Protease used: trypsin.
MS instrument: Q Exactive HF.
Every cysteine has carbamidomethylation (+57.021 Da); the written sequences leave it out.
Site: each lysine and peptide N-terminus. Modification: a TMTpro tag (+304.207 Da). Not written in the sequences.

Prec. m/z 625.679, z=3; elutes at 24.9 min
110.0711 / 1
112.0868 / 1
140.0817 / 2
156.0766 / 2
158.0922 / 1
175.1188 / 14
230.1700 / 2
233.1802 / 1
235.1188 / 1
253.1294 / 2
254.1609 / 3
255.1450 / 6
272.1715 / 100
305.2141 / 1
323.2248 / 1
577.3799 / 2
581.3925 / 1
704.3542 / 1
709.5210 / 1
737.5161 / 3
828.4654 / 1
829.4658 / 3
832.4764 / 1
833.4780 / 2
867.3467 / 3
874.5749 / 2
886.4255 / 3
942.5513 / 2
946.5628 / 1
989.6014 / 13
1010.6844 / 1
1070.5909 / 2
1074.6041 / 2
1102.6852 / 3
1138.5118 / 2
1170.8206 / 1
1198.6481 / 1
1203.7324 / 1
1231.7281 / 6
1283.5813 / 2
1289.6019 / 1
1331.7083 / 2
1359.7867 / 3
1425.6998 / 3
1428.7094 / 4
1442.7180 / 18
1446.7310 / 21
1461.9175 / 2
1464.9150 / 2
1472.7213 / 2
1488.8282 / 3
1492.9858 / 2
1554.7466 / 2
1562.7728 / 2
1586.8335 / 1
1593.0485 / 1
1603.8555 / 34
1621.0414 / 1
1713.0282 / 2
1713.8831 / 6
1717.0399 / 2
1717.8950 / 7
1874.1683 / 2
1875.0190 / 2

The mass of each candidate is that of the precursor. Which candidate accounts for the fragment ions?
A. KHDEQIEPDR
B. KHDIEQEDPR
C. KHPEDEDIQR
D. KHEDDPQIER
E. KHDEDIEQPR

KHDIEQEDPR, choice B.

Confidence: 99%
Fragment assignments:
m/z 110.07: immonium H
m/z 112.09: immonium R-17
m/z 158.09: y1-17
m/z 175.12: y1
m/z 254.16: y2-18
m/z 255.15: y2-17
m/z 272.17: y2
m/z 305.21: cleaved tag
m/z 709.52: a1
m/z 737.52: b1
m/z 874.57: b2
m/z 886.43: y7
m/z 989.60: b3
m/z 1102.69: b4
m/z 1138.51: y9
m/z 1203.73: a5
m/z 1231.73: b5
m/z 1359.79: b6
m/z 1488.83: b7
m/z 1586.83: b8-17
m/z 1603.86: b8
m/z 1875.02: p